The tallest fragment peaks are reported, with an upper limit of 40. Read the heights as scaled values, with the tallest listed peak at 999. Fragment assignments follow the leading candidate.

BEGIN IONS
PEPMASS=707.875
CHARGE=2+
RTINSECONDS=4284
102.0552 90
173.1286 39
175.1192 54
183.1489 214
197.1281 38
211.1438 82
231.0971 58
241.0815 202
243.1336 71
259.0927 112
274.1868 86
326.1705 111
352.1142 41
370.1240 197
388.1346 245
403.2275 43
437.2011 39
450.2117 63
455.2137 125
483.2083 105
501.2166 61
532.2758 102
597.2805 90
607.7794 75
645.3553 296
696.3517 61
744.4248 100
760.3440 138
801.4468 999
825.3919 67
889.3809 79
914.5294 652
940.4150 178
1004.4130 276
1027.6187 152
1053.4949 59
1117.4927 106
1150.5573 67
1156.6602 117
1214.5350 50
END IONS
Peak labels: 175.1192 = y1; 274.1868 = y2; 403.2275 = y3; 532.2758 = y4; 645.3553 = y5; 744.4248 = y6; 801.4468 = y7; 914.5294 = y8; 1027.6187 = y9; 1156.6602 = y10; 259.0927 = b2; 388.1346 = b3; 501.2166 = b4; 241.0815 = b2-H2O; 370.1240 = b3-H2O; 483.2083 = b4-H2O; 102.0552 = a1; 231.0971 = a2; 243.1336 = int EI
Possible peptides:
- EEEILGVIEEVR [secure]
Modified residues: none; Formula: C61H103N15O23; Bonds covered: 10 of 11; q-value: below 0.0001; Protein: Methyltransferase domain-containing protein (SMACR_09004, A0A8S8ZZT5); Taxon: Sordaria macrospora
Apparently also in the isolation window: LSPLDEYFAM[+15.9949]GR (2+), giving 450.2117 = y4; 597.2805 = y5; 760.3440 = y6; 889.3809 = y7; 1004.4130 = y8; 1117.4927 = y9

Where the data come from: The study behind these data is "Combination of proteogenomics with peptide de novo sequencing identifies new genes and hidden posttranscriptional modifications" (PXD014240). Material from Sordaria macrospora was analysed. Recorded for this sample: strain: R19027 (wild type); genotype: wild type; genome: PRJNA391581; material: mycelium; time: 7 days; medium: BMM liquid medium; method: trypsin digestion, pH 8. Protein cleavage by trypsin.